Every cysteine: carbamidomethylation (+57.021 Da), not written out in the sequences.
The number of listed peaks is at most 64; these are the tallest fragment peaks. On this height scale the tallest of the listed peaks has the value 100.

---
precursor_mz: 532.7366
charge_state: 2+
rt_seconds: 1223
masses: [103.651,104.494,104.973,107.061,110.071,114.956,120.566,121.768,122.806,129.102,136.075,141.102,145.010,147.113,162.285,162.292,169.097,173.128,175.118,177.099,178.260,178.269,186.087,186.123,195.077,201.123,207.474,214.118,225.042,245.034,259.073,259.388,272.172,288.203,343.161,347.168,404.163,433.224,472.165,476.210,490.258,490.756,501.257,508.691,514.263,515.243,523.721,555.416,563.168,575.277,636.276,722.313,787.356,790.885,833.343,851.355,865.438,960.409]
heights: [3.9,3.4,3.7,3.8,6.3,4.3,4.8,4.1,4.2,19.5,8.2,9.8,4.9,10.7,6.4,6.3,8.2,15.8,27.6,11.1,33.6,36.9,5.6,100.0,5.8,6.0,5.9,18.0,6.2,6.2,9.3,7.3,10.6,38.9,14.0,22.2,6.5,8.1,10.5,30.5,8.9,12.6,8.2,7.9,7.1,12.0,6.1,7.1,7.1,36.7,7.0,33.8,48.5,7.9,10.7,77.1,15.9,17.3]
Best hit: NVEM[Oxidation]VEGDR, probability 99%
Modified residues: oxidation on M4
Mass error: -1.7 ppm
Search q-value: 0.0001
From protein: hexokinase (HK1, A0A8I5P3E1)
Protein positions: 696-704
Neutral mass: 1063.459 Da
Residues whose order the peaks leave open: N1-V2, G7-D8
Assigned peaks: 175.118: y1 | 186.123: a2 | 214.118: b2 | 343.161: b3 | 347.168: y3 | 476.210: y4 | 575.277: y5 | 722.313: y6 | 787.356: y7-CH4SO | 833.343: y7-H2O | 851.355: y7

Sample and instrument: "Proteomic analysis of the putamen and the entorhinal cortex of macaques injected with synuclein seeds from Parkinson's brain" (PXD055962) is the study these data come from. Recorded for this sample: organism: Papio (baboon). Digestion: trypsin. Note that the data were acquired on Orbitrap Fusion Lumos with HCD fragmentation.